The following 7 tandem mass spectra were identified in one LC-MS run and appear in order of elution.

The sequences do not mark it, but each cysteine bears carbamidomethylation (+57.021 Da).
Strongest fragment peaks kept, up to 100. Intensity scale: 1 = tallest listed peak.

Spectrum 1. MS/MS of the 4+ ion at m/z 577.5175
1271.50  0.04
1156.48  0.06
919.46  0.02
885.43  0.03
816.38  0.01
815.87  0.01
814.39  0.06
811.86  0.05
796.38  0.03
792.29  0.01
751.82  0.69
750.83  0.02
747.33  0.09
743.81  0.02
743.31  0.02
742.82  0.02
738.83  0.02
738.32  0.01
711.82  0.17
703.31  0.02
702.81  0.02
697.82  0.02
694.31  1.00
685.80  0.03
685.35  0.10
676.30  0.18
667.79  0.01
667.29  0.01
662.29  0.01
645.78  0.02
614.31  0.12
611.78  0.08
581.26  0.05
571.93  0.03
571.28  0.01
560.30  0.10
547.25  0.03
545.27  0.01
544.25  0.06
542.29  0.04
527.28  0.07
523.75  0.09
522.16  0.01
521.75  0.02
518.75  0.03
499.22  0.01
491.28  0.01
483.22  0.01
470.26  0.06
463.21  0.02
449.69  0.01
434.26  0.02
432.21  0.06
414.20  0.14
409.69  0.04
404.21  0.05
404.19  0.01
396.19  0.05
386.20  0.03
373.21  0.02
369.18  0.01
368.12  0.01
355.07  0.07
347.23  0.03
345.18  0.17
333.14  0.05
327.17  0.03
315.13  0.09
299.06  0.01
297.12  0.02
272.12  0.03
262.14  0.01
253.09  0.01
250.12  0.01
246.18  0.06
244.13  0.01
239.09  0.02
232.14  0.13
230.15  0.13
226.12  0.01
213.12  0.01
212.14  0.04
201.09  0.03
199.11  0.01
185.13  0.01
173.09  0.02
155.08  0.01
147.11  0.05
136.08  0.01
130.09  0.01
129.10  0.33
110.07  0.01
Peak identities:
  147.11 y1
  373.21 y3
  470.26 y4
  527.28 y5
  614.31 y6
  685.35 y7
  814.39 y8
  885.43 y9
  571.28 b5
  483.22 b9++
  518.75 b10++
  547.25 b11++
  611.78 b12++
  676.30 b13++
  711.82 b14++
  747.33 b15++
  811.86 b16++
  129.10 y1-H2O
  130.09 y1-NH3
  796.38 y8-H2O
  226.12 b2-NH3
  667.29 b13-H2O++
  667.79 b13-NH3++
  702.81 b14-H2O++
  703.31 b14-NH3++
  738.32 b15-H2O++
  272.12 internal-EAA
  110.07 imm H
  738.83 b15-H2O++ iso1
Call: KNQEAGHEAAGEEAAEASGPPEK (confidence 0.99)
Source protein: Cell growth-regulating nucleolar protein (Lyar, Q08288) | Position in protein: 222-244 | Order not shown by the fragments: K1-A5, G6-A9, P21-E22

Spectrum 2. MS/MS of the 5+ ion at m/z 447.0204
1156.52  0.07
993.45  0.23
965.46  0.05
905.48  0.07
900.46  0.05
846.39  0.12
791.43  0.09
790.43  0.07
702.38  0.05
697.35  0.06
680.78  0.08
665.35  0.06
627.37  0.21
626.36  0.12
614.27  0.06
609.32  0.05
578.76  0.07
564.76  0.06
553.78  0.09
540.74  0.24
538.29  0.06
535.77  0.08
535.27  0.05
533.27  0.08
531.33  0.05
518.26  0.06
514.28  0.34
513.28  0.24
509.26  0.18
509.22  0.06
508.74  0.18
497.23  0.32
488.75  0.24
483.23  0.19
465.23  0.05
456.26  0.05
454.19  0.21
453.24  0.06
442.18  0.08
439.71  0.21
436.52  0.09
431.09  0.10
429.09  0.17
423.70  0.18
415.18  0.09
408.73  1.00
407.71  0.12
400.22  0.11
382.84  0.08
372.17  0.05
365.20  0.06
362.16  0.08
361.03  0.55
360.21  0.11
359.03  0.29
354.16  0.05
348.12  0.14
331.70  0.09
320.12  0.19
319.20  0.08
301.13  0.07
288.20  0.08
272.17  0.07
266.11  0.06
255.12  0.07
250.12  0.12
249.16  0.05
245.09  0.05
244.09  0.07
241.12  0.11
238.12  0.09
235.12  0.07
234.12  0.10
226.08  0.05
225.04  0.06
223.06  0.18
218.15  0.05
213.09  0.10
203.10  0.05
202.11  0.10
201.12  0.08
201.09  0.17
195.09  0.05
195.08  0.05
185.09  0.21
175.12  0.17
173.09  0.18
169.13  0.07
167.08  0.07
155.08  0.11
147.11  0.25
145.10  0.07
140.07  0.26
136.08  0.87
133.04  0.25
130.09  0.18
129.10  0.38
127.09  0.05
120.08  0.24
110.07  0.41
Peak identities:
  175.12 y1
  272.17 y2
  331.70 y5++
  360.21 y6++
  408.73 y7++
  488.75 y8++
  538.29 y9++
  201.12 b2
  846.39 b8
  423.70 b8++
  993.45 b9
  497.23 b9++
  1156.52 b10
  578.76 b10++
  702.38 y6-NH3
  400.22 y7-NH3++
  415.18 b8-NH3++
  965.46 a9
  110.07 imm H
  120.08 imm F
  133.04 imm C(cam)
  136.08 imm Y
Call: VTHAHNEGFYVCPGPHRPR (confidence 0.99)
Order not shown by the fragments: V1-T2, H3-G8, P15-R17

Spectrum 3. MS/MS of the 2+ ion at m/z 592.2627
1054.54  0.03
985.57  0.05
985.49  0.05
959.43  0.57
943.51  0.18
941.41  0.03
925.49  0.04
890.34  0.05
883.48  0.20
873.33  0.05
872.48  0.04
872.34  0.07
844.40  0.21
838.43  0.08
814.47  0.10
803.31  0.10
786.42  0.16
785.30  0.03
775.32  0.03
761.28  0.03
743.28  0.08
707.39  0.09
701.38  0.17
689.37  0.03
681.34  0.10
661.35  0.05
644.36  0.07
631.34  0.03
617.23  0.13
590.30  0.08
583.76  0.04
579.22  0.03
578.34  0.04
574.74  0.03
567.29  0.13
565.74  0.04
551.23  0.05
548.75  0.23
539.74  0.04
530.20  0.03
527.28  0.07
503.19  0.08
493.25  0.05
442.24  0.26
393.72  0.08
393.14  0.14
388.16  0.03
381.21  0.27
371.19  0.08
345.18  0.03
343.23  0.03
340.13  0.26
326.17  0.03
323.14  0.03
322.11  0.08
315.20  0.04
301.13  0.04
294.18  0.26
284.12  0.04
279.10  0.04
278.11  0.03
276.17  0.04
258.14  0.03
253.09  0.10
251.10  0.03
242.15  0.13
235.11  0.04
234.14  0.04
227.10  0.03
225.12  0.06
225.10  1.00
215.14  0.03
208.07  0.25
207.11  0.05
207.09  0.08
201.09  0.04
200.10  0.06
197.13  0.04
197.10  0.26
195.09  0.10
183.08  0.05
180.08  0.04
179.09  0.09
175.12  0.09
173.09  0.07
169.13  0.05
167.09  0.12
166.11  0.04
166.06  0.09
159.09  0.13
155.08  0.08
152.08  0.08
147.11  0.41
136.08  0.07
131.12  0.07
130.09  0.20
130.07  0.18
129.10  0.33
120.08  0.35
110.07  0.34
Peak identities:
  147.11 y1
  294.18 y2
  381.21 y3
  567.29 y4
  681.34 y5
  844.40 y6
  959.43 y7
  548.75 y8++
  225.10 b2
  340.13 b3
  503.19 b4
  617.23 b5
  803.31 b6
  890.34 b7
  129.10 y1-H2O
  130.09 y1-NH3
  276.17 y2-H2O
  941.41 y7-H2O
  539.74 y8-H2O++
  207.09 b2-H2O
  322.11 b3-H2O
  785.30 b6-H2O
  872.34 b7-H2O
  197.10 a2
  775.32 a6
  207.11 internal-SF-CO
  235.11 internal-SF
  251.10 internal-DY-CO
  253.09 internal-HD
  278.11 internal-YN
  279.10 internal-DY
  301.13 internal-NW
  388.16 internal-NWS
  393.14 internal-DYN
  530.20 internal-HDYN
  551.23 internal-YNWS
  579.22 internal-DYNW
  110.07 imm H
  120.08 imm F
  136.08 imm Y
  159.09 imm W
Call: SHDYNWSFK (confidence 0.99)
Source protein: Serine palmitoyltransferase 2 (Sptlc2, P97363) | Position in protein: 151-159 | Order not shown by the fragments: none
Apparently also in the isolation window: ATEPPVWTGAR (2+, m/z 592.81): b2 173.09, y1 175.12, y5 590.30, y6 689.37, y7 786.42, y8 883.48

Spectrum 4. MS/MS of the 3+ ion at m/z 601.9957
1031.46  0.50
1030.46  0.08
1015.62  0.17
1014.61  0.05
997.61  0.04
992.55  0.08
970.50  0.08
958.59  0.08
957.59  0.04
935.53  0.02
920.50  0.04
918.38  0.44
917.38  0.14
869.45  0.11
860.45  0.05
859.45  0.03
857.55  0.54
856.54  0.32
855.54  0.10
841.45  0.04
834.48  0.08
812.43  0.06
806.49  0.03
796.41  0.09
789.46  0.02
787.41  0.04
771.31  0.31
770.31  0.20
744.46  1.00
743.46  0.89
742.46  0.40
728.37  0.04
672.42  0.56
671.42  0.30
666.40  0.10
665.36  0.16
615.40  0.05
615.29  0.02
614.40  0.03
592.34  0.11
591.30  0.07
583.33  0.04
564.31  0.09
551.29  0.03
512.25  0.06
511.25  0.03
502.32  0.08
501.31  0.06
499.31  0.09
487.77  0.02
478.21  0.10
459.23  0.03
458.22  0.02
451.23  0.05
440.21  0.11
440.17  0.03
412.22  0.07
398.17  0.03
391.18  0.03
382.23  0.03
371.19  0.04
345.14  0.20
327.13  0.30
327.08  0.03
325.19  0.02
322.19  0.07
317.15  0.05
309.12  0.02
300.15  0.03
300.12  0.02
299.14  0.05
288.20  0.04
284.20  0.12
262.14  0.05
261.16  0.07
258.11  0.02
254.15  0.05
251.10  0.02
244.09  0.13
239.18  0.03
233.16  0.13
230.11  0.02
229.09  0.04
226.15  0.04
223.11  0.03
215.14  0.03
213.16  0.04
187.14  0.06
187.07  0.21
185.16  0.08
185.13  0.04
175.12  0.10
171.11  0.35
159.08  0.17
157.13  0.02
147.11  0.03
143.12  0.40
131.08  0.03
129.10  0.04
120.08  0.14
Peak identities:
  175.12 y1
  322.19 y2
  451.23 y3
  564.31 y4
  665.36 y5
  812.43 y6
  869.45 y7
  970.50 y8
  796.41 y14++
  213.16 b2
  284.20 b3
  666.40 b6
  382.23 b7++
  834.48 b8
  935.53 b9
  992.55 b10
  787.41 y14-H2O++
  325.19 b6-NH3++
  487.77 b10-H2O++
  185.16 a2
  806.49 a8
  120.08 imm F
Call: LVARPEPATGFTLEFR (confidence 0.90)
Source protein: Fascin (Fscn1, Q61553) | Position in protein: 202-217 | Order not shown by the fragments: L1-V2, R4-E6

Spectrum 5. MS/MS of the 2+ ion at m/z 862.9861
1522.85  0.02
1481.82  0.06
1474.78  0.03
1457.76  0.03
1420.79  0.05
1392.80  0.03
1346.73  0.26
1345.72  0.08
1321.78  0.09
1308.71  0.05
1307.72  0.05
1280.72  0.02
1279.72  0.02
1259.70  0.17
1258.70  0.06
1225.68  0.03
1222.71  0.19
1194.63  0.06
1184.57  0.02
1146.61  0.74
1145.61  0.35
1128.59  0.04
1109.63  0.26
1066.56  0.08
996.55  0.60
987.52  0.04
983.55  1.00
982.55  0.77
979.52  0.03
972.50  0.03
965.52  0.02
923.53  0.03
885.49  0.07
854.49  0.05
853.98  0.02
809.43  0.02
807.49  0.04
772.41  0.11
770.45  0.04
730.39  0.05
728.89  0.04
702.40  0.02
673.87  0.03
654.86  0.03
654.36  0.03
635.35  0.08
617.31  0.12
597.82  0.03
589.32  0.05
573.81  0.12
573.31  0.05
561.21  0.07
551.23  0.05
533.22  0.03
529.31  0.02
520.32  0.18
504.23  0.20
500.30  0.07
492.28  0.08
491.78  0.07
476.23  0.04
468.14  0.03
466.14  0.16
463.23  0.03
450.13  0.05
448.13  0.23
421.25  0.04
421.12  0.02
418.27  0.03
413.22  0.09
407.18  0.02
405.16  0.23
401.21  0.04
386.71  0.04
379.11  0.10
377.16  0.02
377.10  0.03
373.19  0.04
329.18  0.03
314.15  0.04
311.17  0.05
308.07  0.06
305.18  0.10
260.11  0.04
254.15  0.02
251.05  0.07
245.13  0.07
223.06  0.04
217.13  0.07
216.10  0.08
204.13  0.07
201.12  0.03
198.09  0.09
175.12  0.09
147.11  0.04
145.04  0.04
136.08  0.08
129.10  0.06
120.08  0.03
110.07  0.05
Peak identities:
  147.11 y1
  204.13 y2
  305.18 y3
  418.27 y4
  1225.68 y12
  500.30 b4
  807.49 b7
  1066.56 b10
  1194.63 b11
  597.82 b11++
  1307.72 b12
  654.36 b12++
  1420.79 b13
  129.10 y1-H2O
  1279.72 a12
  1392.80 a13
  853.98 parent-H2O++
  120.08 imm F
  654.86 b12++ iso1
  854.49 parent-H2O++ iso1
  1280.72 a12 iso1
  1308.71 b12 iso1
Call: RPVFPPLSGDQLLTGK (confidence 0.90)
Source protein: RNA-binding protein PNO1 (Pno1, Q9CPS7) | Position in protein: 53-68 | Order not shown by the fragments: R1-F4, P5-L7, S8-D10

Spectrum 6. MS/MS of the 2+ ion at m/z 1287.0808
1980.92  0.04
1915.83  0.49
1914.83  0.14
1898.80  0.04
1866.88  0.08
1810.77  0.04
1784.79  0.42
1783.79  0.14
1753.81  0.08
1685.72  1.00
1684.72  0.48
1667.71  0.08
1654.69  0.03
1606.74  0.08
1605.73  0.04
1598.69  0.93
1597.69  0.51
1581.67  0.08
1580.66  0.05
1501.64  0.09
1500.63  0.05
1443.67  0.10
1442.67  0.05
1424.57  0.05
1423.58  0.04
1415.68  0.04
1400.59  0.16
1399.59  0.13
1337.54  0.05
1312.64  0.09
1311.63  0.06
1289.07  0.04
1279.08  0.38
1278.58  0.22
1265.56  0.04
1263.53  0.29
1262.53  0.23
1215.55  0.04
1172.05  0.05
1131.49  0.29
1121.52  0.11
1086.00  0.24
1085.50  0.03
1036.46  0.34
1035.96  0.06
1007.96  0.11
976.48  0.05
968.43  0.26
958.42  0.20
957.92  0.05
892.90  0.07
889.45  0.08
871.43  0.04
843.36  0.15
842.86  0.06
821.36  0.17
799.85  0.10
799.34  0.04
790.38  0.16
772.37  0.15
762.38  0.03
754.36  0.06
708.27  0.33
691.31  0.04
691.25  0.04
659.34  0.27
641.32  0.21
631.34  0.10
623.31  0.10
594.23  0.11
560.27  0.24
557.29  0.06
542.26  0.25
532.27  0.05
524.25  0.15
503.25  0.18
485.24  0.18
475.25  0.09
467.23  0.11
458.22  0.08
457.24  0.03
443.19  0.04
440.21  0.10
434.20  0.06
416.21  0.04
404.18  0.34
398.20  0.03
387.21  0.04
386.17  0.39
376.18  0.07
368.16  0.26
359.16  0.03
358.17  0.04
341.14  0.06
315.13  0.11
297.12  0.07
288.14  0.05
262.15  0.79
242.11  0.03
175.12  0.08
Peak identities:
  175.12 y1
  262.15 y2
  434.20 y4
  594.23 y5
  708.27 y6
  821.36 y7
  968.43 y8
  1131.49 y9
  1262.53 y10
  1399.59 y11
  1500.63 y12
  1597.69 y13
  799.34 y13++
  1684.72 y14
  842.86 y14++
  1783.79 y15
  1914.83 y16
  957.92 y16++
  1035.96 y18++
  1085.50 y19++
  404.18 b5
  503.25 b6
  560.27 b7
  659.34 b8
  790.38 b9
  889.45 b10
  976.48 b11
  1311.63 b14
  1442.67 b15
  1605.73 b16
  691.25 y6-NH3
  1580.66 y13-NH3
  1667.71 y14-NH3
  315.13 b4-H2O
  386.17 b5-H2O
  485.24 b6-H2O
  542.26 b7-H2O
  641.32 b8-H2O
  772.37 b9-H2O
  871.43 b10-H2O
  376.18 a5
  475.25 a6
  532.27 a7
  631.34 a8
  762.38 a9
  1278.58 parent-NH3++
  288.14 internal-GVM
  387.21 internal-VGVM
  1263.53 y10 iso1
  1279.08 parent-NH3++ iso1
  1312.64 b14 iso1
  1400.59 y11 iso1
  1581.67 y13-NH3 iso1
  1598.69 y13 iso1
Call: SGSTAVGVMVSPTHMYFINCGDSR (confidence 0.99)
Source protein: Protein phosphatase 1B (Ppm1b, P36993) | Position in protein: 130-153 | Order not shown by the fragments: S1-A5, G21-D22

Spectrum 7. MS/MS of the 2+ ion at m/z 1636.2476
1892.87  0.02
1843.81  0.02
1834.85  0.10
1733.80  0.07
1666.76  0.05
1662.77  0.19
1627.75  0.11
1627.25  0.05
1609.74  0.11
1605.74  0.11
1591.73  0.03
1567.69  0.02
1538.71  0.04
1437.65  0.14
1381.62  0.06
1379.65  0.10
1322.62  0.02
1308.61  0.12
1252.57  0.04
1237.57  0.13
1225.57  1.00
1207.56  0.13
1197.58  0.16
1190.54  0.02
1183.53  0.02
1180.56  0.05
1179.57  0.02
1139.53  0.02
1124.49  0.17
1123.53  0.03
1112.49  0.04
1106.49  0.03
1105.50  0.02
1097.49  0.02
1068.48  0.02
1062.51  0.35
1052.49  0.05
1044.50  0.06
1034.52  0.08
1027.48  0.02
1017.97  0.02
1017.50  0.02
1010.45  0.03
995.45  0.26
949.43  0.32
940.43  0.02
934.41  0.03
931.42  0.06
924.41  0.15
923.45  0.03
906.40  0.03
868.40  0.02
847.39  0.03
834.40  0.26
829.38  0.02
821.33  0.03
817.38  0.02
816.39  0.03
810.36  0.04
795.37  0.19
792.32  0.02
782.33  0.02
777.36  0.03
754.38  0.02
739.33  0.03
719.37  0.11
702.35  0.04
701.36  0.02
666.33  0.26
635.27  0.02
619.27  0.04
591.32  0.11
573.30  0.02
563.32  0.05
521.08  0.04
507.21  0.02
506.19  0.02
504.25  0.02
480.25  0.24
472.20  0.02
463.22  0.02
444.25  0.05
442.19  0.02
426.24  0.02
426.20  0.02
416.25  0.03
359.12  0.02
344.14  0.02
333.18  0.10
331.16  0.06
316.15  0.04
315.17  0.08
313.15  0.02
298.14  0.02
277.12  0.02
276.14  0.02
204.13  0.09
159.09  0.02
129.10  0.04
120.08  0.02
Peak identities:
  204.13 y2
  333.18 y3
  480.25 y4
  666.33 y5
  795.37 y6
  924.41 y7
  995.45 y8
  1124.49 y9
  1237.57 y10
  1308.61 y11
  1379.65 y12
  1605.74 y14
  1662.77 y15
  1733.80 y16
  1834.85 y17
  1105.50 y20++
  331.16 b3
  444.25 b4
  591.32 b5
  719.37 b6
  834.40 b7
  949.43 b8
  1062.51 b9
  1225.57 b10
  1322.62 b11
  1437.65 b12
  1538.71 b13
  1609.74 b14
  1666.76 b15
  1892.87 b17
  1017.97 b19++
  129.10 y1-H2O
  315.17 y3-H2O
  316.15 y3-NH3
  463.22 y4-NH3
  777.36 y6-H2O
  906.40 y7-H2O
  1106.49 y9-H2O
  313.15 b3-H2O
  426.24 b4-H2O
  573.30 b5-H2O
  701.36 b6-H2O
  702.35 b6-NH3
  816.39 b7-H2O
  817.38 b7-NH3
  931.42 b8-H2O
  1044.50 b9-H2O
  1207.56 b10-H2O
  1591.73 b14-H2O
  416.25 a4
  563.32 a5
  1034.52 a9
  1197.58 a10
  1627.25 parent-H2O++
  1627.75 parent-NH3++
  276.14 internal-FQ
  277.12 internal-FE
  298.14 internal-PEA
  344.14 internal-DDL
  359.12 internal-QDD
  442.19 internal-PDTAG
  472.20 internal-QDDL
  504.25 internal-DLFQ
  506.19 internal-FQDD
  507.21 internal-DDLY
  120.08 imm F
  159.09 imm W
Call: KSDLFQDDLYPDTAGPEAALEAEEWFEGK (confidence 0.99)
Source protein: Coronin-1C (Coro1c, Q9WUM4) | Position in protein: 353-381 | Order not shown by the fragments: K1-D3, P16-E17, G28-K29

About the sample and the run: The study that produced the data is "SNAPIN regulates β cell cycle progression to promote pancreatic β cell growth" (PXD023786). In terms of species, the sample is from Mus musculus. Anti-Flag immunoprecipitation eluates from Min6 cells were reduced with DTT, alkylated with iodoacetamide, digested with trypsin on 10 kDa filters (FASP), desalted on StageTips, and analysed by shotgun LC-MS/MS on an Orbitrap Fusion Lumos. The protease used was trypsin. Instrument: Orbitrap Fusion Lumos; fragmentation: HCD.